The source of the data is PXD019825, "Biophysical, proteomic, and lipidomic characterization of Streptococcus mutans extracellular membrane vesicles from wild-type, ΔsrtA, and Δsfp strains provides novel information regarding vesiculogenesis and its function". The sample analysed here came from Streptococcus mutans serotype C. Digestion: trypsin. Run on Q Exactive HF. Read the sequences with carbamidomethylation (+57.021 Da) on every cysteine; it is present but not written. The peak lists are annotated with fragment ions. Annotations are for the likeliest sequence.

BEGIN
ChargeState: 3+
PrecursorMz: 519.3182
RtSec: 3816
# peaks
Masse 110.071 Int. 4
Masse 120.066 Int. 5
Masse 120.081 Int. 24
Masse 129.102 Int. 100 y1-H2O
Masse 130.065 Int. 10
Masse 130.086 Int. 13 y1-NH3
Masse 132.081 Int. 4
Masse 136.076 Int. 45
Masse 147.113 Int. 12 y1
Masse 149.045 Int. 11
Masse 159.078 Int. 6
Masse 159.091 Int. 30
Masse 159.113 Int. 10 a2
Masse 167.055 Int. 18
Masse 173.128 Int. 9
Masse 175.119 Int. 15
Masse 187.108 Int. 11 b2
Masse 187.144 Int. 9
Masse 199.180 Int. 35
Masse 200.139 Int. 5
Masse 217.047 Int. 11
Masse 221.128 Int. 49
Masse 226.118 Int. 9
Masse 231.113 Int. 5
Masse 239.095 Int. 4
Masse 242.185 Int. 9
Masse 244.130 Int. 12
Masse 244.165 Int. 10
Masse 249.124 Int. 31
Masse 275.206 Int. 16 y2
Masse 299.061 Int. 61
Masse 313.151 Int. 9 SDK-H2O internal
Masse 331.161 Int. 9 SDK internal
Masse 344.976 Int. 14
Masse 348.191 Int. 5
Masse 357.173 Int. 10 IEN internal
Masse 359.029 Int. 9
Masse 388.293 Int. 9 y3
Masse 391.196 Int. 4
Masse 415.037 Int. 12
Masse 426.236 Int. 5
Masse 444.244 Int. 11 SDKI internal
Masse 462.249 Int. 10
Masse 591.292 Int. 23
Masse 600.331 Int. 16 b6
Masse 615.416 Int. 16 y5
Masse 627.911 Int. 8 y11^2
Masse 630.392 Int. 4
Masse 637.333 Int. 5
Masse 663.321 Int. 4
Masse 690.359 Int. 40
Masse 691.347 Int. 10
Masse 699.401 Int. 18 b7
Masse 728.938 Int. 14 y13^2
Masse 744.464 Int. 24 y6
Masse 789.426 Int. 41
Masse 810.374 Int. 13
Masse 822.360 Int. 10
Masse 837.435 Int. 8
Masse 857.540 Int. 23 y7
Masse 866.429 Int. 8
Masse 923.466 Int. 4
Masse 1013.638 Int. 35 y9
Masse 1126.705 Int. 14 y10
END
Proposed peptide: VSDKIGVIENLLKK - high, 99%
PTMs: none
Formula: C70H126N18O21
Theoretical neutral mass: 1554.9345 Da
Mass error: -1.1 ppm
Share of listed intensity explained: 36%
Bonds covered: 12 of 13
Protein: Phosphoglycerate kinase (pgk, Q8DVV2)
Residues: 205-218
Measured neutral mass: 1554.933 Da
Order not shown by the fragments: N10-L11
Probable second peptide in the scan: TFVVEVMGR/2 at m/z 519.28, with y1 175.119, b2 249.124, b3 348.191, y4 462.249, y5 591.292, y6 690.359, y7 789.426